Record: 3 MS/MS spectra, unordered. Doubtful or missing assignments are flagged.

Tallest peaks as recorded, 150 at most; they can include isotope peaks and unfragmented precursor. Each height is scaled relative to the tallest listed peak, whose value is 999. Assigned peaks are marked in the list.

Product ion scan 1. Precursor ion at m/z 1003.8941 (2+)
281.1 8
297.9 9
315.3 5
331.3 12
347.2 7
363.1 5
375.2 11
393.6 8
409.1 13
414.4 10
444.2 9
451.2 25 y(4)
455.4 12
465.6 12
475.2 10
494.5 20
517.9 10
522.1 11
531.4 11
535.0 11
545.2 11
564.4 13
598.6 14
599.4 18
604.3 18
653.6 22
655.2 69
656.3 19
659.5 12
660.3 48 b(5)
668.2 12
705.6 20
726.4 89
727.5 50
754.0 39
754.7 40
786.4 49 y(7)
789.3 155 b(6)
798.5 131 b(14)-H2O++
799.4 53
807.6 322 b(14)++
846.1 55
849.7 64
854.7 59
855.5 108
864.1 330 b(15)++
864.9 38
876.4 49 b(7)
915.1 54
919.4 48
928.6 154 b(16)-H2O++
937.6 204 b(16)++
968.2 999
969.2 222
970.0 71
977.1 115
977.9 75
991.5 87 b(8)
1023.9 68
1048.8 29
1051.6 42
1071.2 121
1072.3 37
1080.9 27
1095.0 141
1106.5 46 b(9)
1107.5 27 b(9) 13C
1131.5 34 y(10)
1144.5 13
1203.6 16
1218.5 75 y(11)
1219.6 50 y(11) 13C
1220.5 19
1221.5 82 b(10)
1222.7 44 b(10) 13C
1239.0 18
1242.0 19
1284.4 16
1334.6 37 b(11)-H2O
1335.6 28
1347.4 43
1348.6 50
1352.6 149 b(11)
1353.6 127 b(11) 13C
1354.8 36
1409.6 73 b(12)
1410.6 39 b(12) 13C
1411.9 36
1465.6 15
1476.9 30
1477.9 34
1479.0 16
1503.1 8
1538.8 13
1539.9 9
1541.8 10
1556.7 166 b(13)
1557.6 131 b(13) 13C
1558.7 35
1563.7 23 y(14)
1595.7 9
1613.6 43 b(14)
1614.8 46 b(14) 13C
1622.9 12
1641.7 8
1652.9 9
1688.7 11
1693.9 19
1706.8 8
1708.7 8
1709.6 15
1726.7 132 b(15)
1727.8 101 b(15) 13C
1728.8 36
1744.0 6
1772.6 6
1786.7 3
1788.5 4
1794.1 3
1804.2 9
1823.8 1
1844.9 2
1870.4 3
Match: [Carbamidomethyl]-KEESEESDDDMGFGLFD (45%); KEE[Carbamidomethyl]SEESDDDMGFGLFD (10%); KE[Carbamidomethyl]ESEESDDDMGFGLFD (10%); K[Carbamidomethyl]EESEESDDDMGFGLFD (5%)
Same sequence; the site is what is uncertain.

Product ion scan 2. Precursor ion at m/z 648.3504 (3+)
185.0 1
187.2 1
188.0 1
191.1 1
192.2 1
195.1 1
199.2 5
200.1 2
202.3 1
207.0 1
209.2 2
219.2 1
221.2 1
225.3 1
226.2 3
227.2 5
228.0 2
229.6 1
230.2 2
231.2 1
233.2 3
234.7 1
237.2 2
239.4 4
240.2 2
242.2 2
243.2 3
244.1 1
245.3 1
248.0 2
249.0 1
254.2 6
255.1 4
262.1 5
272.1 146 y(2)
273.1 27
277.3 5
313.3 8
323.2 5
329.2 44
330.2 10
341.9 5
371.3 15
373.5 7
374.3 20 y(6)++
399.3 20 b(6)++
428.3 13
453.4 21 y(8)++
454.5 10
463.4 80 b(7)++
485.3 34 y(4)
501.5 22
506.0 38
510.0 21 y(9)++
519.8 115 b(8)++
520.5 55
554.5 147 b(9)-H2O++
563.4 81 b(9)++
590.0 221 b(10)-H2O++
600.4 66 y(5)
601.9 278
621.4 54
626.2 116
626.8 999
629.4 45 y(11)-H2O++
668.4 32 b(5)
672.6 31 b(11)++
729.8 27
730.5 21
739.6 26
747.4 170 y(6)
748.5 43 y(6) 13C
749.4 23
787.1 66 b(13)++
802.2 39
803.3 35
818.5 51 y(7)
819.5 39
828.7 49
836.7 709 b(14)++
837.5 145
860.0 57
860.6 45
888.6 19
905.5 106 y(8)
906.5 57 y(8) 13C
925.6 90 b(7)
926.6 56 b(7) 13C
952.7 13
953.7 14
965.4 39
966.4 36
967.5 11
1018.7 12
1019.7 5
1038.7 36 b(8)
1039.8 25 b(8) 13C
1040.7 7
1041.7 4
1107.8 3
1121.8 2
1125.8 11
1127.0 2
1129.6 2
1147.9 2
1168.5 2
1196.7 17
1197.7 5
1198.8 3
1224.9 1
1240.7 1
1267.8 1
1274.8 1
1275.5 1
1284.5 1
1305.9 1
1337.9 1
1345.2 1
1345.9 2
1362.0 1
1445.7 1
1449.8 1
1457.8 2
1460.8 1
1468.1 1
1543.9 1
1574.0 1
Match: [Carbamidomethyl]-VRELLEQISAFDNVPR (55%); VRE[Carbamidomethyl]LLEQISAFDNVPR (10%)
Same sequence; the site is what is uncertain.

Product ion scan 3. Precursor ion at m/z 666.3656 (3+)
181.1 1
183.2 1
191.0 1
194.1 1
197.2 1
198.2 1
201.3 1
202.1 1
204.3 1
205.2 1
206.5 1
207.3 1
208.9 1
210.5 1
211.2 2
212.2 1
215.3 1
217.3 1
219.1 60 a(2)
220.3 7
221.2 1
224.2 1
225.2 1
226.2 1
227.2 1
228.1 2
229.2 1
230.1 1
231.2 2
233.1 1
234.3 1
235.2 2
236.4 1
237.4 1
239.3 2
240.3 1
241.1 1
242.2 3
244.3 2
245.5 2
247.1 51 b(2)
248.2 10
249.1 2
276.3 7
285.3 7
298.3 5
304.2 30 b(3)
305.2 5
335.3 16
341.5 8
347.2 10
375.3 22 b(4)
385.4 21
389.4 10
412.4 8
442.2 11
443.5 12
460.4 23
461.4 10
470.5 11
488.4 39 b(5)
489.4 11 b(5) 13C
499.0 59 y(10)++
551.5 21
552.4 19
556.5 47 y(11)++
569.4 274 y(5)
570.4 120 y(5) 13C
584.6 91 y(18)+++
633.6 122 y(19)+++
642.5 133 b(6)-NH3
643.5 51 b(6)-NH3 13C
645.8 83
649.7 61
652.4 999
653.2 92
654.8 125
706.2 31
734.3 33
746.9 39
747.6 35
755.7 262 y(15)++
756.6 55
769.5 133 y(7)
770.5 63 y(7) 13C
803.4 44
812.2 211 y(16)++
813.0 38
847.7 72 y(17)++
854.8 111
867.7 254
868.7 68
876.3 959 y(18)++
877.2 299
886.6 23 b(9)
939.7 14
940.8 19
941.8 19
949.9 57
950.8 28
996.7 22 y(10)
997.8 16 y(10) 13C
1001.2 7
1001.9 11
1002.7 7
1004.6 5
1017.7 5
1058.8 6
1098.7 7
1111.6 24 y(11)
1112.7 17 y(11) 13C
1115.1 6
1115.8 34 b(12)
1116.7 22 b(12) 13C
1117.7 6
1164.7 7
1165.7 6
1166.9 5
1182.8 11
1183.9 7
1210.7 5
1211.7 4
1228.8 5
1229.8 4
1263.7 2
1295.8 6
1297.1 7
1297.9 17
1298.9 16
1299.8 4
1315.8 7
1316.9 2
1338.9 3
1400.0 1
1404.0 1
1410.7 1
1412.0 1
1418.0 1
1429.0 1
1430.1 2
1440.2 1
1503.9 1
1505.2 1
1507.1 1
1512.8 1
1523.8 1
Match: VFGALK[Carbamyl]GAVDGGLSIPHSTK (85%)

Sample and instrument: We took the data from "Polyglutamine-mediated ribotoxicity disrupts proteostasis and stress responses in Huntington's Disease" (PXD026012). The study's record names Homo sapiens and Mus musculus. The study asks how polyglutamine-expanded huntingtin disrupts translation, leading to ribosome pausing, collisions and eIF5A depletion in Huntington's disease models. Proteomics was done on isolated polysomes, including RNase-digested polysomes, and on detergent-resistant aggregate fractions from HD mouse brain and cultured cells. The protease here was trypsin. The fragment scans are low resolution (about ±0.5 m/z).